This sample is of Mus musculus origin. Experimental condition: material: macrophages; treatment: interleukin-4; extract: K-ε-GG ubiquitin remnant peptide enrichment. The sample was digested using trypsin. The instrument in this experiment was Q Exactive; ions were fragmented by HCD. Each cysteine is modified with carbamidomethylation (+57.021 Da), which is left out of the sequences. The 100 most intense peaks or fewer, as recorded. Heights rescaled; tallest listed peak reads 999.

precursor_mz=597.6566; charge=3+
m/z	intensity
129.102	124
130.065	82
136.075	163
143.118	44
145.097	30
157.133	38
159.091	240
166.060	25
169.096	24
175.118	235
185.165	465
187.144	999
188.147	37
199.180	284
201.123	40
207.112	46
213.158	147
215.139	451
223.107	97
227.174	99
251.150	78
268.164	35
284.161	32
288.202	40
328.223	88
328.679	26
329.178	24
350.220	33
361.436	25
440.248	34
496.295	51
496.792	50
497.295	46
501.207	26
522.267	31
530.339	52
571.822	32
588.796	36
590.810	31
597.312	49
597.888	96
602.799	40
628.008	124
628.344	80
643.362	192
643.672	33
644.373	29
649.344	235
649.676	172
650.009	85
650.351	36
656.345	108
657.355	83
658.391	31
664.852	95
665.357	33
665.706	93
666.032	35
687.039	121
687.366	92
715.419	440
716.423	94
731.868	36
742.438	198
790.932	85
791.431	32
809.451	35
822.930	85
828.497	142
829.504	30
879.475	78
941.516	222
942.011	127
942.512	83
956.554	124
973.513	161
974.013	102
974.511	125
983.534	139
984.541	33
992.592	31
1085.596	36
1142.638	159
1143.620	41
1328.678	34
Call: VISYWGEQIGQK[GG]IR
Conf.: 0.99
Modifications: a diglycine remnant of ubiquitin on K12 | Species: Mus musculus | Precursor neutral mass: 1789.948 Da | Stretches of unproven order: V1-I2, S3-Y4
Fragment matches: immonium Y at 136.075; immonium W at 159.091; y1 at 175.118; a2 at 185.165; b2 at 213.158; y2 at 288.202; int. WGEQ at 501.207; y3 at 530.339; y9 2+ at 571.822; b5 at 649.344; b5 M+1 at 650.351; y10-NH3 2+ at 656.345; y4 at 658.391; y10 2+ at 664.852; y10 2+ M+1 at 665.357; y5 at 715.419; y5 M+1 at 716.423; y6 at 828.497; y6 M+1 at 829.504; y7 at 956.554; y8 at 1085.596; y9 at 1142.638; y10 at 1328.678